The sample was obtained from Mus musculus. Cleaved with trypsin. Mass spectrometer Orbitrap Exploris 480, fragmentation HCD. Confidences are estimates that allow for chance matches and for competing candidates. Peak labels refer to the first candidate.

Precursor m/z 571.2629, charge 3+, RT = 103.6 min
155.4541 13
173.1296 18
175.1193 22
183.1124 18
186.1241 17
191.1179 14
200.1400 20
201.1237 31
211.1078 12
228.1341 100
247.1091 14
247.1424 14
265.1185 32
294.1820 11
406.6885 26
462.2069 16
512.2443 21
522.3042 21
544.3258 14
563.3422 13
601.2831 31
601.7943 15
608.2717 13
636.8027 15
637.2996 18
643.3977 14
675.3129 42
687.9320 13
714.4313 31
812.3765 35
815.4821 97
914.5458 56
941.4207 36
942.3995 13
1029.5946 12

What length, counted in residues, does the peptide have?
A total of 13 residues.

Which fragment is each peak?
{"y1 +R": 175.1193, "y4 +YSS": 512.2443, "y5 +Y": 675.3129, "y6 +H": 812.3765, "y6^2": 406.6885, "y7 +E": 941.4207, "y9^2 +FI": 601.2831, "y10^2 +A": 636.8027, "y7-H2O^2": 462.2069, "a2": 265.1185, "y10^2+i": 637.2996}

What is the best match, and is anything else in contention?
- EYFAFIEHYYSSR (99%)

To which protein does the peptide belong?
TBC1 domain family member 22A (Tbc1d22a, Q8R5A6), residues 255 to 267.

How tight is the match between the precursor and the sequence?
Taking 571.2632 as the calculated m/z, the error equals -0.6 ppm.